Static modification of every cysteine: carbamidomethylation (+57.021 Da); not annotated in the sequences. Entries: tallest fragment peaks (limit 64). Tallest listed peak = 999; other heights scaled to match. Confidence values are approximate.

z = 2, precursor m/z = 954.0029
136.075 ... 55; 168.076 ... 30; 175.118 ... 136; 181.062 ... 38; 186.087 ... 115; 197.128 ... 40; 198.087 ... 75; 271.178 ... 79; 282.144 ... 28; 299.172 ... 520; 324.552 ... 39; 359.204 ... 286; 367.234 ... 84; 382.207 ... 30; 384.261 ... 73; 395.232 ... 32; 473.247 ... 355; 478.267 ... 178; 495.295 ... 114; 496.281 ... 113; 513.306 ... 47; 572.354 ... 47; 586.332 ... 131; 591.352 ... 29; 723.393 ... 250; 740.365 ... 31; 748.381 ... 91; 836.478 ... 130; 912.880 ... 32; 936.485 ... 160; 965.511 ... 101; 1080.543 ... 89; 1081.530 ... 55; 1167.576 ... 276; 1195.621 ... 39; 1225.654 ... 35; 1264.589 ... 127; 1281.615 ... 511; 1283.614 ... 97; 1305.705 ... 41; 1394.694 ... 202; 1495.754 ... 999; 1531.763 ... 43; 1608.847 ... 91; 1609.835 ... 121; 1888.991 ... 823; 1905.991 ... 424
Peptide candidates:
1. QGLITINSDELHINPSR	99%
PTMs: none; Monoisotopic mass: 1905.9908 Da; Explained intensity: 68%; From protein: Glycerol-3-phosphate acyltransferase (plsB, A0A7H8UAJ0); Organism: Enterobacter cloacae; Observed mass: 1905.991 Da; Residues the ladder does not order: Q1-G2, P15-S16
Explained peaks:
175.118 → y1+
359.204 → y3+
473.247 → y4+
586.332 → y5+
723.393 → y6+
836.478 → y7+
965.511 → y8+
1080.543 → y9+
1167.576 → y10+
1281.615 → y11+
1394.694 → y12+
1495.754 → y13+
748.381 → y13++
1608.847 → y14+
186.087 → b2+
299.172 → b3+
513.306 → b5+
1264.589 → y11-NH3+
168.076 → b2-H2O+
282.144 → b3-NH3+
395.232 → b4-NH3+
495.295 → b5-H2O+
496.281 → b5-NH3+
1531.763 → b14-NH3+
271.178 → a3+
1081.530 → y9+ iso1
1609.835 → y14+ iso1

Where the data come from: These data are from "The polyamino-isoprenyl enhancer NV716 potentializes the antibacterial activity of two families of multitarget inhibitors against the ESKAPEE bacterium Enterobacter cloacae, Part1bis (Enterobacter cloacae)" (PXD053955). Sample organism: Enterobacter cloacae. Digestion: trypsin. The peptides were measured on Q Exactive Plus. Charge deconvolution was applied to those fragments whose charge was readable.